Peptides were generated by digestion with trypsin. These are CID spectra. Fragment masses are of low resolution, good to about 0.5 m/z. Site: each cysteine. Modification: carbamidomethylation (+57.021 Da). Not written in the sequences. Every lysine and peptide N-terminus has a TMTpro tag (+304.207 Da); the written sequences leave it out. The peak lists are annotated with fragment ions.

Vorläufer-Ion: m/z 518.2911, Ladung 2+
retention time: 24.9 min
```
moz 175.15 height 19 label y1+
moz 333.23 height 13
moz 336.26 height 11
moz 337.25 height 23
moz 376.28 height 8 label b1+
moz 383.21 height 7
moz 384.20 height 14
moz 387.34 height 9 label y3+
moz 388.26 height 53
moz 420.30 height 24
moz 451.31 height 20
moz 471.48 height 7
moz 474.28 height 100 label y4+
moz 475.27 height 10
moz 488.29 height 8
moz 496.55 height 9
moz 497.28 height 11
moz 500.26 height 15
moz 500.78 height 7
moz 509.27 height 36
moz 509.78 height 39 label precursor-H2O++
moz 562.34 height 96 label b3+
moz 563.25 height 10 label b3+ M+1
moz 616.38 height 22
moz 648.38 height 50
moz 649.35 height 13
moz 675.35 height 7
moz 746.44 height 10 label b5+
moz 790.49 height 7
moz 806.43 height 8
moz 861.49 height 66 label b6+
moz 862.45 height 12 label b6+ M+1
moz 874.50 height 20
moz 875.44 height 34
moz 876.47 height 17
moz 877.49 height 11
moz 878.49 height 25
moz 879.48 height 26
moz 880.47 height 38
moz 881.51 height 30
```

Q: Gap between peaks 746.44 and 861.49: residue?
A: The spacing comes out at 115.05. That corresponds to aspartate (D), residue mass 115.03.

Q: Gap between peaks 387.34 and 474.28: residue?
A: The interval measures 86.94 and matches serine (S), residue mass 87.03.

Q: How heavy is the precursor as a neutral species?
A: In daltons, 1034.568, from (m/z − 1.00728) × 2.

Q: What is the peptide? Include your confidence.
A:
- AVSSPDR: 98%

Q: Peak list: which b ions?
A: b1, b3, b5 and b6.

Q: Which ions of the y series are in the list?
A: y1, y3 and y4.

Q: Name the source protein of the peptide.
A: Butyrophilin subfamily 2 member A1 (BTN2A1, Q7KYR7), residues 433 to 439.

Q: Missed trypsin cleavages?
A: Missed sites: 0.